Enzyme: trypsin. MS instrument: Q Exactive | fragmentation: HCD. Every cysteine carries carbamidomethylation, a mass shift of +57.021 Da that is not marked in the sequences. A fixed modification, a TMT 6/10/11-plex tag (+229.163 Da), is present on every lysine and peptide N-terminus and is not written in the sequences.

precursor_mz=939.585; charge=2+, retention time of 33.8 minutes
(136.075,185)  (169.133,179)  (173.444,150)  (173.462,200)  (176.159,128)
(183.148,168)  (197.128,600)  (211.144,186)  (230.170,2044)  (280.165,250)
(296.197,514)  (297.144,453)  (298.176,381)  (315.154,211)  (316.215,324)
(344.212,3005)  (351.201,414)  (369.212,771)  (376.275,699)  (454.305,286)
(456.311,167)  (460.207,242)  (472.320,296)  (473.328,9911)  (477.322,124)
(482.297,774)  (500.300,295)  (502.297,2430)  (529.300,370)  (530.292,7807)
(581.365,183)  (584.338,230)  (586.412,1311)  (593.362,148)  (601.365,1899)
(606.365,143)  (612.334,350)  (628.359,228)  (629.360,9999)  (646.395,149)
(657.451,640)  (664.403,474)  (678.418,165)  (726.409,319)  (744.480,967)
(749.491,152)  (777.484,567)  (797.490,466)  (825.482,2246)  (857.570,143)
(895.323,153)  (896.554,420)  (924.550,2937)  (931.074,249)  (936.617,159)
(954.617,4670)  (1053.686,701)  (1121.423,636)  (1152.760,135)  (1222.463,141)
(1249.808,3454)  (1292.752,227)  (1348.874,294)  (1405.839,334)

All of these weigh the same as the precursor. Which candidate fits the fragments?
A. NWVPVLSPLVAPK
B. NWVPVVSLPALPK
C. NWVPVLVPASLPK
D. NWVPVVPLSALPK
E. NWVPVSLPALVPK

NWVPVVPLSALPK (D). The b and y ion matches total 12 for A, 17 for B, 15 for C, 19 for D and 12 for E.

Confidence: 99%
Peak labels: 169.13 [int VP-CO], 183.15 [int PL-CO], 197.13 [int VP], 211.14 [int PL], 230.17 [cleaved tag], 280.17 [int PLS-H2O], 296.20 [int VPV], 298.18 [int PLS], 316.22 [a1], 344.21 [b1], 369.21 [int PLSA], 376.28 [y1], 473.33 [y2], 482.30 [int PLSAL], 502.30 [a2], 530.29 [b2], 586.41 [y3], 593.36 [int PVVPLS], 601.37 [a3], 612.33 [b3-NH3], 629.36 [b3], 657.45 [y4], 726.41 [b4], 744.48 [y5], 797.49 [a5], 825.48 [b5], 857.57 [y6], 896.55 [a6], 924.55 [b6], 931.07 [precursor-NH3²⁺], 954.62 [y7], 1053.69 [y8], 1152.76 [y9], 1249.81 [y10], 1292.75 [b10], 1348.87 [y11], 1405.84 [b11]